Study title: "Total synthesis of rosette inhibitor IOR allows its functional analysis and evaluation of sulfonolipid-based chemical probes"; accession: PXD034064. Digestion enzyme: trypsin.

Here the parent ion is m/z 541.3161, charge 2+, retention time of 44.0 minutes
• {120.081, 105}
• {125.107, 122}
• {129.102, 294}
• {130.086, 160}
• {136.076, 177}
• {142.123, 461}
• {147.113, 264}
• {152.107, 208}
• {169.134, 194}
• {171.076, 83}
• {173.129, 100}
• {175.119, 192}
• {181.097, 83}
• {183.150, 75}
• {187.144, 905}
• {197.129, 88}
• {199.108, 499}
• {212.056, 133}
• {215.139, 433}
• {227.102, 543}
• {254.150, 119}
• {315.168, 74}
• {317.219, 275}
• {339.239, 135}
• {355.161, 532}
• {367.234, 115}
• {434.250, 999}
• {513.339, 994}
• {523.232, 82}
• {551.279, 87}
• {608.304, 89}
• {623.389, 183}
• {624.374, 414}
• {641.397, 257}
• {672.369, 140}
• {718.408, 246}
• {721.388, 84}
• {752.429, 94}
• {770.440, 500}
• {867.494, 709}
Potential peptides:
1. LTPEQPVGLK | 0.99
Chemical formula: C49H84N12O15; Calculated monoisotopic mass: 1080.6179 Da; Error: -0.2 ppm; Explained intensity: 75%; Bonds covered: 6 of 9; Protein: glutamine--tRNA ligase (PTSG_02371, F2U204); Neutral mass: 1080.618 Da
Assigned peaks: 129.102 y_1-H2O, 130.086 y_1-NH3, 147.113 y_1, 181.097 int. TP-H2O, 187.144 a_2, 197.129 b_2-H2O, 199.108 int. TP, 215.139 b_2, 227.102 int. PE, 254.150 int. PVG, 317.219 y_3, 355.161 int. PEQ, 367.234 int. PVGL, 434.250 y_8^2, 513.339 y_5, 551.279 b_5-H2O, 608.304 int. PEQPVG, 624.374 y_6-NH3, 641.397 y_6, 752.429 y_7-H2O, 770.440 y_7, 867.494 y_8